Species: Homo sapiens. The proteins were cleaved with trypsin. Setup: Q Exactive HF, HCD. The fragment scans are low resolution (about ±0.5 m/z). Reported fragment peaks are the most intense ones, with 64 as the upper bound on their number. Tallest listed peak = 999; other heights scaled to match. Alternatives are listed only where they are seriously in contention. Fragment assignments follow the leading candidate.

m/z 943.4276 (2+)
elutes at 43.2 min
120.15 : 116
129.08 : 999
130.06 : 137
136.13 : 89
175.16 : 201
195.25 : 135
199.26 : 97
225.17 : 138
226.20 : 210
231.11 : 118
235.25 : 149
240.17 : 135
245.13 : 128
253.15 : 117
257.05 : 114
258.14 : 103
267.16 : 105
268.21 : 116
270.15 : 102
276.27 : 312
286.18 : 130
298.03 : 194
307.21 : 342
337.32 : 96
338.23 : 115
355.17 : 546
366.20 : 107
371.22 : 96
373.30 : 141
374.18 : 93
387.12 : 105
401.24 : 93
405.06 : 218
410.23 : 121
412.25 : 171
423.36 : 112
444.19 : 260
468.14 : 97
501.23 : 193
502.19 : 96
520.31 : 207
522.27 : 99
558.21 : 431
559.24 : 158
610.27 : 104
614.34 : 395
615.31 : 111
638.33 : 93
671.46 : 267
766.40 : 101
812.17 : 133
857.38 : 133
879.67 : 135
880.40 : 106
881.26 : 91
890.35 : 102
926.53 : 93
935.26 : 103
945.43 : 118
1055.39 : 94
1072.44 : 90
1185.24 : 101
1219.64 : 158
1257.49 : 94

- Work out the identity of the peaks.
  129.08 y_1-18, 276.27 b_2, 307.21 y_2, 387.12 b_3-18, 405.06 b_3, 444.19 y_3, 501.23 y_4, 520.31 b_4, 558.21 y_5, 559.24 y_5 M+1, 610.27 y_11(2+), 671.46 y_6, 857.38 y_8, 1072.44 y_10, 1219.64 y_11

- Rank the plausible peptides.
  FKEDFFQSGEIGGHC[Carbamidomethyl]K
Reliability: very high

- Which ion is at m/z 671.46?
  The signal at m/z 671.46 corresponds to y_6, namely the last 6 residues (IGGHCK), charge 1+.